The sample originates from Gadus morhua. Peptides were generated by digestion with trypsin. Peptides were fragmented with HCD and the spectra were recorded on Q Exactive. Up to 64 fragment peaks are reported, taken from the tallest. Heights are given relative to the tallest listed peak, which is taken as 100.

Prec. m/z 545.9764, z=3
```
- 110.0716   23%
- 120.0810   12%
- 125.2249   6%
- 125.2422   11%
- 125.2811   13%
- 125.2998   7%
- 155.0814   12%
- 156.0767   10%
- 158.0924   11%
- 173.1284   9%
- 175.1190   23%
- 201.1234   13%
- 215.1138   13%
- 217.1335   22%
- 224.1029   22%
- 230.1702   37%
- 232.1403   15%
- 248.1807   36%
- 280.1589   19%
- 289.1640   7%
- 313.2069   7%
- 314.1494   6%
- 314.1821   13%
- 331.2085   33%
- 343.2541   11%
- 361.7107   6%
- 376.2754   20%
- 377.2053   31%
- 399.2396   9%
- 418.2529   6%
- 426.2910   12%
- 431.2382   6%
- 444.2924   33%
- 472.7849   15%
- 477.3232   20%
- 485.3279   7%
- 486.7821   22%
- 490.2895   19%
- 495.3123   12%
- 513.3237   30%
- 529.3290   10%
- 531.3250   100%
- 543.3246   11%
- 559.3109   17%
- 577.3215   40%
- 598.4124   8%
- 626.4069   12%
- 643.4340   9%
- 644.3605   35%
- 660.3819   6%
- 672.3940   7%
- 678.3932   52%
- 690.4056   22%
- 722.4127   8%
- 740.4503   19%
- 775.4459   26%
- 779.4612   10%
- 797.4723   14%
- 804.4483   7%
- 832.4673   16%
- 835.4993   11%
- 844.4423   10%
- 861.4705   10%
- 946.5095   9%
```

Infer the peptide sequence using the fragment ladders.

The 3+ precursor at m/z 545.9764 corresponds to a neutral mass of 1634.907 Da.

y ions: C-terminus first, starting mass water plus a proton (19.018):
y1 175.1190: +156.1012 = R
y2 232.1403: +57.0213 = G
y3 331.2085: +99.0682 = V
y4 444.2924: +113.0839 = L/I
y5 531.3250: +87.0326 = S
y6 678.3932: +147.0682 = F
y7 775.4459: +97.0527 = P
y8 832.4673: +57.0214 = G
y9 946.5095: +114.0422 = N
The last y ion falls 689.41 short of MH+, which corresponds to an unread stretch

b series, reading in from the N-terminus, initial value a proton (1.007):
b1 377.2053: +376.1980 = M(+15.99) with the terminal +229.16
b2 490.2895: +113.0842 = L/I
b3 577.3215: +87.0320 = S
b4 690.4056: +113.0841 = L/I
b5 804.4483: +114.0427 = N
b6 861.4705: +57.0222 = G

The peptide [+229.1629]-M[+15.9949]LSLNGPFSIVGR is the match, with a theoretical mass of 1634.902 Da. These steps cannot tell L from I.

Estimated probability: 99%
Peak identities: 531.33 (y5) | 678.39 (y6) | 577.32 (b3) | 230.17 (intact tag) | 331.21 (y3) | 444.29 (y4) | 377.21 (b1) | 513.32 (b3-CH4SO) | 775.45 (y7) | 175.12 (y1) | 690.41 (b4) | 740.45 (b5-CH4SO) | 490.29 (b2) | 559.31 (b3-H2O) | 832.47 (y8) | 232.14 (y2) | 797.47 (b6-CH4SO) | 201.12 (int. LS) | 215.11 (y2-NH3) | 314.18 (y3-NH3) | 120.08 (imm(F)) | 426.29 (b2-CH4SO) | 626.41 (b4-CH4SO) | 155.08 (int. GP) | 158.09 (y1-NH3) | 861.47 (b6) | 844.44 (b6-NH3) | 173.13 (int. LS-CO) | 946.51 (y9) | 804.45 (b5) | 672.39 (b4-H2O) | 660.38 (y6-H2O)